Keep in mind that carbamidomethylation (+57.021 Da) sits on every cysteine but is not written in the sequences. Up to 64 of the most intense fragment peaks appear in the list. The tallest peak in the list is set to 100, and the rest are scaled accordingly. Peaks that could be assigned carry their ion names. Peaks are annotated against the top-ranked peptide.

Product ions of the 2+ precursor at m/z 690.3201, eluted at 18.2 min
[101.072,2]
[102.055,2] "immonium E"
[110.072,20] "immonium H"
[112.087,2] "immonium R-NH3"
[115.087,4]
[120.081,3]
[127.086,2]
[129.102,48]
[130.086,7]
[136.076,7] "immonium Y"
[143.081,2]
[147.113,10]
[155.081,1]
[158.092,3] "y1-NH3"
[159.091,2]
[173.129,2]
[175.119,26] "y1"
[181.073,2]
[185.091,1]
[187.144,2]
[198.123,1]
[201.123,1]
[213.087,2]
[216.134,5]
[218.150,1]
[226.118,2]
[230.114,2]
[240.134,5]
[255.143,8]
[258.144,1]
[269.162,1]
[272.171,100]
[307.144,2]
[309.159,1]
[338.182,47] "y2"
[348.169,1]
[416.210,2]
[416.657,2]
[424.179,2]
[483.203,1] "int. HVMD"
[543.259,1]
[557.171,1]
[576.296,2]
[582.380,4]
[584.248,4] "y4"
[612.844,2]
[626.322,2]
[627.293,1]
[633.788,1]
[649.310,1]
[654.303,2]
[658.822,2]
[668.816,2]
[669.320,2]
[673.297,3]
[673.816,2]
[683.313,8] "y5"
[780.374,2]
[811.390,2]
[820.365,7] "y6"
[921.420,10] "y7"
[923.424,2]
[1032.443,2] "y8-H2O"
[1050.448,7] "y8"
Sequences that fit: {"[+43.0058]-ASKETHVMDYR": "confident, 99%"}
Modified residues: carbamylation on the N-terminus
Formula: C57H90N18O20S
Precursor error: -3.1 ppm
Bond coverage: 7 of 10
Protein match: Proteasome activator complex subunit 2 (PSME2, Q9UL46)
Order not fixed by the main ion series: A1-K3, M8-D9

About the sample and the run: The analysed material came from Homo sapiens. Recorded for this sample: material: lung tissue; clinical group: lung squamous cell carcinoma tumor; method: label-free LC-MS/MS, Q Exactive, basic reversed-phase fractionation; fraction: bRPLC fraction 02. Digestion was done with trypsin. Fragmentation type: HCD.